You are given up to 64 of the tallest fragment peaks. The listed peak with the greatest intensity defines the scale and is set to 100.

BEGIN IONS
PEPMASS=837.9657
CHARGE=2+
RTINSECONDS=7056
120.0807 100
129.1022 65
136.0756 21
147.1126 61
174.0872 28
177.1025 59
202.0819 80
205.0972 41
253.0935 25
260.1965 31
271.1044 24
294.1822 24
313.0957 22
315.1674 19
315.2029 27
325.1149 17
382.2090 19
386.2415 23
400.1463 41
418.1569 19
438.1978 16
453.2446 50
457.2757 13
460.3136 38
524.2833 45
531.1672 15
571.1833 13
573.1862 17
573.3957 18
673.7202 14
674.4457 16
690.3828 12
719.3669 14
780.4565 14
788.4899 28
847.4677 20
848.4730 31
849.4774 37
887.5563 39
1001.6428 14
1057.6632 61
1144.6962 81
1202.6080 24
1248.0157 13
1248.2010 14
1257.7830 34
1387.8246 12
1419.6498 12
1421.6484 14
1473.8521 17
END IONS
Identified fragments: 129.1022 is y1-H2O | 147.1126 is y1 | 174.0872 is a2 | 202.0819 is b2 | 260.1965 is y2 | 271.1044 is b3-H2O | 315.1674 is internal-VNT | 400.1463 is b4-H2O | 418.1569 is b4 | 460.3136 is y4 | 573.3957 is y5 | 674.4457 is y6 | 788.4899 is y7 | 887.5563 is y8 | 1057.6632 is y10 | 1144.6962 is y11 | 1257.7830 is y12 | 1473.8521 is y14
What it could be:
#1 NSSELSGLVNTISILK (99%)
Modifications: none; Molecular formula: C72H127N19O26; Monoisotopic mass: 1673.9200 Da; Precursor mass error: -1.9 ppm; Share of listed intensity explained: 47%; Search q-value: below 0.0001; Source protein: 5'-3' DNA helicase ZGRF1 (ZGRF1, Q86YA3); Position in protein: 815-830; Protein's organism: Homo sapiens; Observed mass: 1673.917 Da; Order not shown by the fragments: N1-S2, S3-E4, G7-L8, S13-I14

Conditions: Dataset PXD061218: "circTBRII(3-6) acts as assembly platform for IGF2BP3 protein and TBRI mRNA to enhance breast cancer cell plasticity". Sample origin: Homo sapiens. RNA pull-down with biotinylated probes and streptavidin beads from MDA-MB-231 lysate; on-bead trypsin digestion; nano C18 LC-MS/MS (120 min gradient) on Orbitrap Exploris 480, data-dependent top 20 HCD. Conditions of this sample: strain: MDA-MB-231; material: cell lysate; extract: RNA pull-down with biotinylated antisense probe, on-bead tryptic digest. Proteolytic enzyme: trypsin. Mass spectrometer Orbitrap Exploris 480, fragmentation HCD.